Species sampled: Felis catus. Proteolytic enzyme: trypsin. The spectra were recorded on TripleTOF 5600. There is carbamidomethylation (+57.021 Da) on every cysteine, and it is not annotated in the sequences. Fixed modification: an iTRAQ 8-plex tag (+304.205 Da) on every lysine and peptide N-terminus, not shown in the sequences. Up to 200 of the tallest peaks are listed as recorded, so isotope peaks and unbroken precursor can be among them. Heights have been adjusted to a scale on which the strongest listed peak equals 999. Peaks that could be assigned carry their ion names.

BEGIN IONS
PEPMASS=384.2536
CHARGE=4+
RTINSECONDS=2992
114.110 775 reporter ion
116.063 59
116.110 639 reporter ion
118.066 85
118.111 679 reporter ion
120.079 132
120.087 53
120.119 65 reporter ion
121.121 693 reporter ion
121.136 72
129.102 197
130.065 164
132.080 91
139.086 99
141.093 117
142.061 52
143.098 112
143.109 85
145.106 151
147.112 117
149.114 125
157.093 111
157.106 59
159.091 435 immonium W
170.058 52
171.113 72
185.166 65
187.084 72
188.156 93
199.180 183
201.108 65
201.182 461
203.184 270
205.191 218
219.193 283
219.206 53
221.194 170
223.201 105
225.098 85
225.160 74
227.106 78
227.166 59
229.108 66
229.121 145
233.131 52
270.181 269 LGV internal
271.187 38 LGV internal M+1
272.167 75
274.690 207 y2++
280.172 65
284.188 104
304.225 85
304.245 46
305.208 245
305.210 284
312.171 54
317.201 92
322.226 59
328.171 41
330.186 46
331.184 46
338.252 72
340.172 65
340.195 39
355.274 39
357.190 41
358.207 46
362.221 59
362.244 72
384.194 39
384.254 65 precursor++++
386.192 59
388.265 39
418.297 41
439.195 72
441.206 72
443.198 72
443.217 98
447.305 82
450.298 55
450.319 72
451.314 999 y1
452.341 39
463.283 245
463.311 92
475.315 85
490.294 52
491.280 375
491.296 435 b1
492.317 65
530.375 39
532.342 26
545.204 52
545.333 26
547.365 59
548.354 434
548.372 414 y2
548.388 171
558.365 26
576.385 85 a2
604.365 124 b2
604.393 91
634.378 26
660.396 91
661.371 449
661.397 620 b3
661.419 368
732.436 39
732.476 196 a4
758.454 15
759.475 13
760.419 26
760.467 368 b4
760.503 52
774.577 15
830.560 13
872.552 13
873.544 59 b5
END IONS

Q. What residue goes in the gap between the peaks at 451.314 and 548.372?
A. Delta = 97.058; match: proline (P) (residue mass 97.053).

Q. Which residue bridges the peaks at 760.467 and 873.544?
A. The gap is 113.077, which matches leucine or isoleucine (L/I), residue mass 113.084.

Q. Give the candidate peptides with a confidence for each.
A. WLGVLLPK
How sure: 0.99

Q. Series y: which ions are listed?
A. y1 and y2.

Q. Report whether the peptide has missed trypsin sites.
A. It has none.

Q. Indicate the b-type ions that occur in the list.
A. b1, b2, b3, b4 and b5.

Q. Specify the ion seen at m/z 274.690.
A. The ion y2++ gives the peak at m/z 274.690; it corresponds to the last 2 residues (PK), charge 2+.